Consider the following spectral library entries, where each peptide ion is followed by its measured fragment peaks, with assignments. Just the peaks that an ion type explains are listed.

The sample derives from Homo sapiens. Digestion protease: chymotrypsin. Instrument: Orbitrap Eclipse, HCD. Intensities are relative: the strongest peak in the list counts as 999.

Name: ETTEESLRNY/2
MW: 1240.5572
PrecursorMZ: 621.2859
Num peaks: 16
136.075 320 immonium Y
182.081 239 y1
203.102 354 a2
213.087 373 b2-H2O
231.097 374 b2
278.114 146 y2-H2O
296.124 216 y2
314.134 177 b3-H2O
452.222 209 y3
565.311 202 y4
652.342 843 y5
781.385 999 y6
892.420 151 y7-H2O
910.427 617 y7
928.444 120 b8-H2O
1011.473 781 y8
ID confidence: 99%

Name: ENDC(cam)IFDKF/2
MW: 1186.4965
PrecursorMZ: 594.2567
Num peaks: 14
120.080 764 immonium F
133.042 193 immonium C(cam)
166.086 431 y1
226.082 481 b2-H2O
294.181 713 y2
341.109 735 b3-H2O
391.198 265 y3-H2O
409.209 606 y3
501.139 274 b4-H2O
538.265 256 y4-H2O
556.278 999 y4
669.362 375 y5
829.395 235 y6
944.421 339 y7
ID confidence: 99%

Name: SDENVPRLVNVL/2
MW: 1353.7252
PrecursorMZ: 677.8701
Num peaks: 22
132.102 89 y1
175.071 66 a2
186.123 154 int. NV-CO
203.066 223 b2
214.118 127 int. NV
231.169 88 y2
244.092 119 int. EN
332.109 113 b3
446.152 187 b4
517.228 89 a5
528.192 76 b5-NH3
545.220 176 b5
580.356 259 int. PRLVN
793.484 144 y7-NH3
810.519 999 y7
909.591 90 y8
911.448 94 b8
982.530 70 a9
1010.524 173 b9
1023.630 143 y9
1107.541 71 b10-NH3
1124.568 498 b10
ID confidence: 99%

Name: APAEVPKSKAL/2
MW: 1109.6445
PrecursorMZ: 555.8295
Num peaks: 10
141.102 505 a2
169.097 512 b2
240.135 465 b3
298.141 506 int. PAE
369.179 425 b4
454.766 300 b9++
512.321 258 int. PKSKA
520.314 592 y10++
643.419 999 y6
942.563 456 y9
ID confidence: 99%

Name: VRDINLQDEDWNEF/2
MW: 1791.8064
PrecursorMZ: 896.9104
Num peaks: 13
120.080 214 immonium F
159.091 445 immonium W
166.086 161 y1
277.118 291 y2-H2O
598.329 250 b5
683.421 189 a6
711.414 210 b6
839.471 323 b7
954.499 259 b8
1083.544 205 b9
1198.569 999 b10
1384.650 175 b11
1385.645 184 b11 M+1
ID confidence: 99%

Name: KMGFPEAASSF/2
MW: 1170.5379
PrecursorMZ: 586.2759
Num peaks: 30
120.081 533 immonium F
147.077 90 int. SS-CO
157.061 51 int. SS-H2O
166.086 999 y1
175.071 183 int. SS
227.103 172 int. PE
235.108 154 y2-H2O
253.119 676 y2
298.140 276 int. PEA
322.141 70 y3-H2O
336.138 55 int. MGF
340.151 60 y3
369.178 244 int. PEAA
381.188 56 b7++
436.238 54 a4
456.210 95 int. PEAAS
464.233 288 b4
690.328 339 b6
708.322 108 y7
733.371 75 a7
761.366 447 b7
804.406 127 a8
814.392 50 b8-H2O
832.403 416 b8
891.440 76 a9
901.424 236 b9-H2O
919.435 269 b9
978.472 47 a10
988.455 122 b10-H2O
1006.466 152 b10
ID confidence: 99%